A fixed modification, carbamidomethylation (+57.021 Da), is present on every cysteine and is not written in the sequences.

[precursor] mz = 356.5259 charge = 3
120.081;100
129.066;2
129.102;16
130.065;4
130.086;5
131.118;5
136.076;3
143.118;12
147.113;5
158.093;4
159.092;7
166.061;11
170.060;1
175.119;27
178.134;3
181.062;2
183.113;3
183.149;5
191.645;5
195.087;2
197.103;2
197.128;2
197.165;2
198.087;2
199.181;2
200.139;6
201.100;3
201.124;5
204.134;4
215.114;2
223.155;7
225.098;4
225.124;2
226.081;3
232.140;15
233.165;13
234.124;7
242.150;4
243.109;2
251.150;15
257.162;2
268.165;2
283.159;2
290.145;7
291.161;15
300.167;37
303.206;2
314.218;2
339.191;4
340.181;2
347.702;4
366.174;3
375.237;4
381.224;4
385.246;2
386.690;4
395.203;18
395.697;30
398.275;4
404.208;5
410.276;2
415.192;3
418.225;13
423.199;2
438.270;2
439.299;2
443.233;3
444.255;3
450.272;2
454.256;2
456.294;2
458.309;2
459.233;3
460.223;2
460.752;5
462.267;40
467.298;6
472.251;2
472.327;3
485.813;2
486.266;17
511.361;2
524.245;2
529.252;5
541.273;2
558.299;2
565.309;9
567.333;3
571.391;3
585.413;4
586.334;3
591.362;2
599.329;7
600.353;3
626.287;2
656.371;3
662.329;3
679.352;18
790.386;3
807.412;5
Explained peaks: {"120.081": "imm. F", "158.093": "y1-NH3", "175.119": "y1", "233.165": "a2", "283.159": "y4++", "290.145": "y2", "340.181": "y5++", "395.203": "y6-H2O++", "395.697": "y6-NH3++", "404.208": "y6++", "460.752": "y7++", "565.309": "y4", "662.329": "y5-NH3", "679.352": "y5", "790.386": "y6-NH3", "807.412": "y6"}
ID: FIQNFKDR - 99%
PTMs: none
Error: -0.1 ppm

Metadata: The proteins were cleaved with trypsin. Tandem mass spectra were obtained on Orbitrap Exploris 480 by means of HCD fragmentation.